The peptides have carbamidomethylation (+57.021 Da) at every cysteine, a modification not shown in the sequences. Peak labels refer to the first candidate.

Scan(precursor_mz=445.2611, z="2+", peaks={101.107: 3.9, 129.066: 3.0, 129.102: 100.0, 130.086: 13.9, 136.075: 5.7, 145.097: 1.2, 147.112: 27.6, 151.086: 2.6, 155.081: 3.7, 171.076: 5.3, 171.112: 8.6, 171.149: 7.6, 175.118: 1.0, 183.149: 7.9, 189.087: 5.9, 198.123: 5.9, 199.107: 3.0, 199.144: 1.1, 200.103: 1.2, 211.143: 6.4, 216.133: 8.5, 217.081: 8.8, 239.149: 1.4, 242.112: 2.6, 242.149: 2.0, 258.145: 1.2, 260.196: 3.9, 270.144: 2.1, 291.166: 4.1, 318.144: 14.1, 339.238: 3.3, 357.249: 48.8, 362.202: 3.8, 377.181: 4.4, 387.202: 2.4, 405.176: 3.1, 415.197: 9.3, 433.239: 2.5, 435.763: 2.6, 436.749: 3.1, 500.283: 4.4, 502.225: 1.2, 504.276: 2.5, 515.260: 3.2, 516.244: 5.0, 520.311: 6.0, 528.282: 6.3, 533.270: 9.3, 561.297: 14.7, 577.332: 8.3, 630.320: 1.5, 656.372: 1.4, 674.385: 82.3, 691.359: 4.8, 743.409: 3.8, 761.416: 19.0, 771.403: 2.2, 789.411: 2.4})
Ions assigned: y(1) +K = 147.112, y(2) +I = 260.196, y(3) +P = 357.249, y(4) +Y = 520.311, y(5) +G = 577.332, y(6) +P = 674.385, y(7) +S = 761.416, b(2) +KS = 216.133, b(5) +PGY = 533.270, b(6) +P = 630.320, b(7) +I = 743.409, y(1)-H2O = 129.102, y(1)-NH3 = 130.086, y(3)-H2O = 339.238, b(2)-H2O = 198.123, b(2)-NH3 = 199.107, b(5)-H2O = 515.260, b(5)-NH3 = 516.244, a(1) = 101.107, p-NH3 2+ = 436.749, internal PG = 155.081, internal PI-CO = 183.149, internal PI = 211.143, internal SPG = 242.112, internal PGY = 318.144, internal SPGY = 405.176, internal PGYP = 415.197, internal PGYPI = 528.282, immonium Y = 136.075
Assignment: KSPGYPIK
Conf.: almost certain
Lower-ranked matches: none
Chemical formula: C42H68N10O11; Calculated mass: 888.5069 Da; Matched intensity: 80%; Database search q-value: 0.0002; Source protein: Protein SLFN14 (SLFN14, P0C7P3); Taxon: Homo sapiens; Residues whose order the peaks leave open: none

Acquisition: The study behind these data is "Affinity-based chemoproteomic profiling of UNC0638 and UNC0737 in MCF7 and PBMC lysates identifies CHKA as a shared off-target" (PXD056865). The biological source of the sample is Homo sapiens. Sample details: strain: peripheral blood mononuclear cells; material: whole cell lysate; extract: affinity pull-down on immobilised UNC0965 (biotinylated UNC0638). For digestion, trypsin was used. Note that the instrument was Q Exactive. Peaks come from MaxQuant's processed lists, in which most multiply charged fragments are given as 1+.